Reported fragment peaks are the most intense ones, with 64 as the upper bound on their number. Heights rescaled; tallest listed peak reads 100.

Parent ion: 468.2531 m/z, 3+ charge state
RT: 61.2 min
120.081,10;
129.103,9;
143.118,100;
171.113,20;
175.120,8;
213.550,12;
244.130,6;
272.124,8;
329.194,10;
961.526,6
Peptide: AVDGVSFELRPGR [fairly confident, 90%]
Mods: none
Chemical formula: C61H99N19O19
Calculated monoisotopic mass: 1401.7365 Da
Precursor error: +0.7 ppm
Intensity explained: 89%
Neutral mass: 1401.737 Da
Order taken from the database: A1-V2, D3-V5, S6-R10, P11-G12
Assigned peaks:
y1 175.12
y3 329.19
y8 961.53
b2 171.11
a2 143.12
internal-GVS 244.13
internal-VDG 272.12
imm(F) 120.08

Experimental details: The analysed material came from Microbacterium sp. LEw-1055. Experimental condition: strain: Viu22. Digestion enzyme: trypsin. Measured on Q Exactive HF.